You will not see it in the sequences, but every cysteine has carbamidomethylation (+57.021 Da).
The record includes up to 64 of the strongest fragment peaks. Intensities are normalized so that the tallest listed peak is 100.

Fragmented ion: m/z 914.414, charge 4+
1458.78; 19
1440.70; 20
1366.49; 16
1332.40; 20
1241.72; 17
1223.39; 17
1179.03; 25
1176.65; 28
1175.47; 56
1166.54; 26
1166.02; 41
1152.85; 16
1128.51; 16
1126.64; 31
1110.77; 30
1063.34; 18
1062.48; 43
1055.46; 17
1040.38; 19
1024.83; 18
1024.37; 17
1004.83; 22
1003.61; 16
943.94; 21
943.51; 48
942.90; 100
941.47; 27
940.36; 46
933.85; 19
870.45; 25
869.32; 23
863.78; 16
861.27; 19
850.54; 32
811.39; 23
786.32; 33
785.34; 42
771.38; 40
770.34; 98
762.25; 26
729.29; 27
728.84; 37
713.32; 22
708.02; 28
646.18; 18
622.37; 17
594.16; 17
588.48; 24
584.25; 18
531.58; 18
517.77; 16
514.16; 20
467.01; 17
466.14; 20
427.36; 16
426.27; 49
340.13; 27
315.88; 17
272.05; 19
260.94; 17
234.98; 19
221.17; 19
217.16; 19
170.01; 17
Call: DKYANPEIMIMEN(+0.98)GYGEELGASDSVAVGTADHNR (moderate)
Observed mass: 3653.627 Da
Marked peaks: [(272.05, "y2-NH3+"), (426.27, "y3+"), (427.36, "y3+ isotope"), (466.14, "b8++"), (588.48, "b10++"), (713.32, "y6+"), (728.84, "y15++"), (770.34, "y7+"), (771.38, "y7+ isotope"), (785.34, "y16++"), (869.32, "y8+"), (940.36, "y9+"), (941.47, "y9+ isotope"), (942.90, "y19++"), (1024.83, "y20++"), (1062.48, "b9+"), (1063.34, "b9+ isotope"), (1110.77, "y22++"), (1126.64, "y11+"), (1128.51, "b20++"), (1175.47, "b10+ or y23++"), (1241.72, "y12+")]

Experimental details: The sample was obtained from Arabidopsis thaliana. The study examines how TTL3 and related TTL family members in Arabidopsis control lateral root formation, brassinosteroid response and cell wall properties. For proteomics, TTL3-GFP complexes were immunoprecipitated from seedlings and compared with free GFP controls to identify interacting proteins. Conditions of this sample: material: seedlings (2-week-old); extract: anti-GFP immunoprecipitate. Digestion: trypsin. For these measurements the instrument was Orbitrap Fusion. Expect fragment mass errors of up to 0.5 m/z.